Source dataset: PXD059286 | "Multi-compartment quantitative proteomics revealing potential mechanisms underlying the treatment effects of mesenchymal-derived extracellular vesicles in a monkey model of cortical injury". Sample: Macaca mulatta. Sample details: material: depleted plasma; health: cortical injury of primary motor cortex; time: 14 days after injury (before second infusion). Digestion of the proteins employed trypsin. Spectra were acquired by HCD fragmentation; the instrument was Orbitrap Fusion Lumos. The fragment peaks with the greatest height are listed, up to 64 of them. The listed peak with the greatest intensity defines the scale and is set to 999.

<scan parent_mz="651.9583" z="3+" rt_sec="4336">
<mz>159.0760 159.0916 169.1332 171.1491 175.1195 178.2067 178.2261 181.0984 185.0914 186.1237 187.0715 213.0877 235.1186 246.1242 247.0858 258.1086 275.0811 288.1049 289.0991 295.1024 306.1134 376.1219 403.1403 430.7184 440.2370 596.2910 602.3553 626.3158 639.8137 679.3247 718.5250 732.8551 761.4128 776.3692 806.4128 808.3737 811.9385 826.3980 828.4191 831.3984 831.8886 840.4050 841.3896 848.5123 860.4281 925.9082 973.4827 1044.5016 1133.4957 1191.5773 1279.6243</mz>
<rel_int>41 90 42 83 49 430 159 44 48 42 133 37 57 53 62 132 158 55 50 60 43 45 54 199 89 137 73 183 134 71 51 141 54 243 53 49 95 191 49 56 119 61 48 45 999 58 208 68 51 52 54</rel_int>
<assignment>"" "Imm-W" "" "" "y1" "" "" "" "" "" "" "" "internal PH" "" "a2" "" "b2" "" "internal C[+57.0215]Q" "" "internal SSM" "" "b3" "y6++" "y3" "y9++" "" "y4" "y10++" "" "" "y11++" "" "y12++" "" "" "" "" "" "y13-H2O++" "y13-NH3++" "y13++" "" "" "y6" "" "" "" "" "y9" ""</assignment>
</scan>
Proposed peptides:
1. NC[+57.0215]QSWSSMIPHWHQR (prob. 0.99)
Elemental formula: C84H120N28O23S2
Matched intensity: 53%
Measured neutral mass: 1952.853 Da